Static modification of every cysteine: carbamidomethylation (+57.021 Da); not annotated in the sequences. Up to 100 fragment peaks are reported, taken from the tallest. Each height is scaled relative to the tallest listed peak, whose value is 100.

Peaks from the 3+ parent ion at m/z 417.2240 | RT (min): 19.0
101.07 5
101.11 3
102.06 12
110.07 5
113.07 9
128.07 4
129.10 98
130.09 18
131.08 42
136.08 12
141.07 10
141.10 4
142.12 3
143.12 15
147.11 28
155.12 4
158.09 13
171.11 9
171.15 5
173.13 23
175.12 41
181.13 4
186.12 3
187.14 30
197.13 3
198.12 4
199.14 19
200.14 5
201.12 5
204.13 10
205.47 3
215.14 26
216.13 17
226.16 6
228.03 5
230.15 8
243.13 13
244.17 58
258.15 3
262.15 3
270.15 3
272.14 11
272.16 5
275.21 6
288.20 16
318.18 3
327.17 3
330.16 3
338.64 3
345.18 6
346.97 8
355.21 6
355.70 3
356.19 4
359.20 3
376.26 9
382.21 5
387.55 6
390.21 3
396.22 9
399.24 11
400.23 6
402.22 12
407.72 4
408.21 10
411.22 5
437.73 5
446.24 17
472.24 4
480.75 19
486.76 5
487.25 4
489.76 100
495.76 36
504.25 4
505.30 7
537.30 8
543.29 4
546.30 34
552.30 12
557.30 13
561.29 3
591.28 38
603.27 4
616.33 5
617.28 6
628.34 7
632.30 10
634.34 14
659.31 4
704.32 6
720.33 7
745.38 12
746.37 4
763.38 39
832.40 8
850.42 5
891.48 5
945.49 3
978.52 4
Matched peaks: 101.07 = imm Q | 158.09 = y1-NH3+ | 175.12 = y1+ | 244.17 = a3+ | 262.15 = y2+ | 272.16 = b3+ | 359.20 = b4+ | 382.21 = y6++ | 411.22 = p-H2O+++ | 437.73 = y7-NH3++ | 446.24 = y7++ | 480.75 = y8-H2O++ | 487.25 = b5+ | 489.76 = y8++ | 543.29 = y4-H2O+ | 746.37 = y6-NH3+ | 891.48 = y7+ | 978.52 = y8+
Possible peptides:
1. IASSQTTIWSR | favoured, 75%
Measured neutral mass: 1248.650 Da

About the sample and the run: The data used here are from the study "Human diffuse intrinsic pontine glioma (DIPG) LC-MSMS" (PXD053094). The analysed material came from Homo sapiens. Sample conditions: material: anti-Flag immunoprecipitate from whole-cell lysate; extract: Flag affinity pull-down, SDS-PAGE gel bands. The proteins had been digested by trypsin. Measured on Q Exactive HF (HCD).